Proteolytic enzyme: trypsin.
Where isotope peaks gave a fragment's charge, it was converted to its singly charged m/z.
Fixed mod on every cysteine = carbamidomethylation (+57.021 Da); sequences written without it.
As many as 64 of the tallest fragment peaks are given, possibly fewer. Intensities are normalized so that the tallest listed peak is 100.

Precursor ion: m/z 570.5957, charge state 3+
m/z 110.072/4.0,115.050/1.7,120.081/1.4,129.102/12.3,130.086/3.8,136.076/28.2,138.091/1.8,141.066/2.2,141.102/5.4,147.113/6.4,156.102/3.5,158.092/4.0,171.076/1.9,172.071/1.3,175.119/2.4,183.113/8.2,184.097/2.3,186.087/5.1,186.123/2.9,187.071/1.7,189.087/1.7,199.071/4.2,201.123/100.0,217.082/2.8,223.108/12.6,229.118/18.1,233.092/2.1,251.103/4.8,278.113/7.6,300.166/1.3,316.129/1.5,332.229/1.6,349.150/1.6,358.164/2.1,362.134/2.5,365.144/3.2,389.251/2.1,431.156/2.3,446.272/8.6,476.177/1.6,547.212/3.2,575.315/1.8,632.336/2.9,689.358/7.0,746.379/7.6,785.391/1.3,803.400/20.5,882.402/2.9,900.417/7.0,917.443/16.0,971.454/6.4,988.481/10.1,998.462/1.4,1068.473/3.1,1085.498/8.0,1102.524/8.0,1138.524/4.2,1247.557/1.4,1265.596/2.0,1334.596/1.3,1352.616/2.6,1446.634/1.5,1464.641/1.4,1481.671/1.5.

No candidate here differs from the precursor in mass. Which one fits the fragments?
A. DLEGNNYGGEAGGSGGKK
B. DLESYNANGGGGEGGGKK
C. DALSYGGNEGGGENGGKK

Which one? B, DLESYNANGGGGEGGGKK.

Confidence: 0.99
Ion assignments: [(115.05, "int GG"), (129.10, "y1-H2O"), (130.09, "y1-NH3"), (136.08, "imm Y"), (147.11, "y1"), (158.09, "int NA-CO"), (172.07, "int NG"), (186.09, "int NA"), (186.12, "int GK"), (187.07, "int GE"), (189.09, "int ES-CO"), (199.07, "int ES-H2O"), (201.12, "a2"), (217.08, "int ES"), (223.11, "int SY-CO"), (229.12, "b2"), (233.09, "int SY-H2O"), (251.10, "int SY"), (278.11, "int YN"), (300.17, "int GGGK"), (332.23, "y3"), (349.15, "int YNA"), (358.16, "b3"), (365.14, "int SYN"), (389.25, "y4"), (446.27, "y5"), (575.32, "y6"), (632.34, "y7"), (689.36, "y8"), (746.38, "y9"), (785.39, "y10-H2O"), (803.40, "y10"), (900.42, "y11-NH3"), (917.44, "y11"), (971.45, "y12-NH3"), (988.48, "y12"), (1085.50, "y13-NH3"), (1102.52, "y13"), (1265.60, "y14"), (1334.60, "y15-H2O"), (1352.62, "y15"), (1464.64, "y16-NH3"), (1481.67, "y16")]